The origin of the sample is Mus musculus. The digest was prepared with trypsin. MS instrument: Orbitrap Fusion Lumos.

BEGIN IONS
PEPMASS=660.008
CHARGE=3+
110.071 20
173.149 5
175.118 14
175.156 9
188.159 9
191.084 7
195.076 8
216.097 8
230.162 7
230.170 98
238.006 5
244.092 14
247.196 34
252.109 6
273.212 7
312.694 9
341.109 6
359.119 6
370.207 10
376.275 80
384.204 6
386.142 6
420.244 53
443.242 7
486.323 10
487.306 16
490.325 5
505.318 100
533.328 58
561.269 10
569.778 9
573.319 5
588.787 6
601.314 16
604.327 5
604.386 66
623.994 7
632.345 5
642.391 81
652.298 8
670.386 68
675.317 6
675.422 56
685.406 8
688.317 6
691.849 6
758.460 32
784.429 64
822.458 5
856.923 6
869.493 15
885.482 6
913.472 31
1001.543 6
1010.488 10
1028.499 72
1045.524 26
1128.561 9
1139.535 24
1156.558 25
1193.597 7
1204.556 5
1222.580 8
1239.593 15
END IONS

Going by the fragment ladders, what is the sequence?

The 3+ precursor ion, m/z 660.008, has neutral mass 1977.002 Da.

The y series goes from the C-terminus, and its starting value is water plus a proton (19.018):
y1 376.275: +357.257 = K(+229.16)
y2 505.318: +129.043 = E
y3 604.386: +99.068 = V
y4 675.422: +71.036 = A
y5 822.458: +147.036 = M(+15.99)
From: last y ion; to: whole peptide (MH+); difference: 1155.55 = a stretch of undetermined residues

Series: b; read from: N-terminus; start: a proton (1.007):
b1 420.244: +419.237 = W(+3.99) with the terminal +229.16
b2 533.328: +113.084 = L/I
b3 670.386: +137.058 = H
b4 784.429: +114.043 = N
b5 913.472: +129.043 = E
b6 1028.499: +115.027 = D
b7 1156.558: +128.059 = Q

Record: peptide [TMT6plex]-W[Trp->Kynurenin]LHNEDQM[Oxidation]AVEK[TMT6plex], matched; mass 1977.003 Da, calculated. The steps do not tell L from I, so the letters chosen there are not shown by the ladders.

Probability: 90%
Peaks accounted for: 110.071 (H immonium); 216.097 (int NE-CO); 230.170 (intact tag); 244.092 (int NE); 252.109 (int HN); 341.109 (int NED-H2O); 359.119 (int NED); 376.275 (y1); 384.204 (b4-NH3 2+); 420.244 (b1); 487.306 (y2-H2O); 505.318 (y2); 533.328 (b2); 569.778 (b7-H2O 2+); 588.787 (y8-H2O 2+); 604.386 (y3); 642.391 (a3); 652.298 (b8 2+); 670.386 (b3); 675.422 (y4); 758.460 (y5-CH4SO); 784.429 (b4); 822.458 (y5); 885.482 (a5); 913.472 (b5); 1001.543 (y7-CH4SO); 1010.488 (b6-H2O); 1028.499 (b6); 1128.561 (a7); 1139.535 (b7-NH3); 1156.558 (b7); 1239.593 (b8-CH4SO)